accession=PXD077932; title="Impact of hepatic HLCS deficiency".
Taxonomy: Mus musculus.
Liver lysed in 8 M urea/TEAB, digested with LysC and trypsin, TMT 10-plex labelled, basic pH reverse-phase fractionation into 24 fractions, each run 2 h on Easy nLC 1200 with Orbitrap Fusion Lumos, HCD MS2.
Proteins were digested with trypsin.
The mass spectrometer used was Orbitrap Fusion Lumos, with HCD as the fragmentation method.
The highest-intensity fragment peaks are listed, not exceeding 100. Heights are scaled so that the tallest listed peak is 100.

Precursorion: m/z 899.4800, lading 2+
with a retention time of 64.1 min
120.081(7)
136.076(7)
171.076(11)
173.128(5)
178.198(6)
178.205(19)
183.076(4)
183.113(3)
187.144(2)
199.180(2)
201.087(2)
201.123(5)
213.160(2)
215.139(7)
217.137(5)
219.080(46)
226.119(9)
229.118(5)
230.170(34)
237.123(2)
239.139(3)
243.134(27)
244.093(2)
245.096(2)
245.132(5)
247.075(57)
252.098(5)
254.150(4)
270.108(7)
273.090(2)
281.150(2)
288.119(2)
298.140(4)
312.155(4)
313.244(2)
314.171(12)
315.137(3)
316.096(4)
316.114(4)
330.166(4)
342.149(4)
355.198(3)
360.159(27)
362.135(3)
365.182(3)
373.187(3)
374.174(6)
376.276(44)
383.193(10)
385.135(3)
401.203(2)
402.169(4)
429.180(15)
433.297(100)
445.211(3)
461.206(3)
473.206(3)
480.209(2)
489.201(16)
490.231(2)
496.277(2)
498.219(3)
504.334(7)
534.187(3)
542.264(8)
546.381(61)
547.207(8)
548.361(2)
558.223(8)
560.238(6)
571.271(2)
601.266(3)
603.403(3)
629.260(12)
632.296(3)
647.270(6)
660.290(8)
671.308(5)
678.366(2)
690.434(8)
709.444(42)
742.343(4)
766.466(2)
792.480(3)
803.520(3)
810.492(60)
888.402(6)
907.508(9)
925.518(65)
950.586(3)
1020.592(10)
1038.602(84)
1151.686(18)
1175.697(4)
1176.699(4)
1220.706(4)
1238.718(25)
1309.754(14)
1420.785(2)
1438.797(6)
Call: DMLEASILDTYLGK[+229.1629], probability 0.99
Calculated mass: 1796.9433 Da
Mass error: +1.2 ppm
Matched intensity: 78%
Backbone bonds with an ion: 12 of 13
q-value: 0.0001
Observed mass: 1796.945 Da
Order not fixed by the main ion series: D1-M2
Annotated peaks:
m/z 136.08: Y immonium
m/z 173.13: internal SI-CO
m/z 183.08: internal EA-H2O
m/z 183.11: internal SI-H2O
m/z 201.09: internal EA
m/z 201.12: internal SI
m/z 215.14: internal LE-CO
m/z 217.14: internal ML-CO
m/z 219.08: a2
m/z 229.12: internal LD
m/z 230.17: cleaved tag
m/z 243.13: internal LE
m/z 245.13: internal ML
m/z 247.08: b2
m/z 270.11: internal EAS-H2O
m/z 288.12: internal EAS
m/z 312.16: internal LDT-H2O
m/z 314.17: internal LEA
m/z 330.17: internal LDT
m/z 342.15: b3-H2O
m/z 360.16: b3
m/z 374.17: internal MLE
m/z 376.28: y1
m/z 401.20: internal LEAS
m/z 433.30: y2
m/z 445.21: internal MLEA
m/z 461.21: a4
m/z 489.20: b4
m/z 546.38: y3
m/z 560.24: b5
m/z 629.26: b6-H2O
m/z 647.27: b6
m/z 709.44: y4
m/z 742.34: b7-H2O
m/z 792.48: y5-H2O
m/z 810.49: y5
m/z 907.51: y6-H2O
m/z 925.52: y6
m/z 1020.59: y7-H2O
m/z 1038.60: y7
m/z 1151.69: y8
m/z 1220.71: y9-H2O
m/z 1238.72: y9
m/z 1309.75: y10
m/z 1420.79: y11-H2O
m/z 1438.80: y11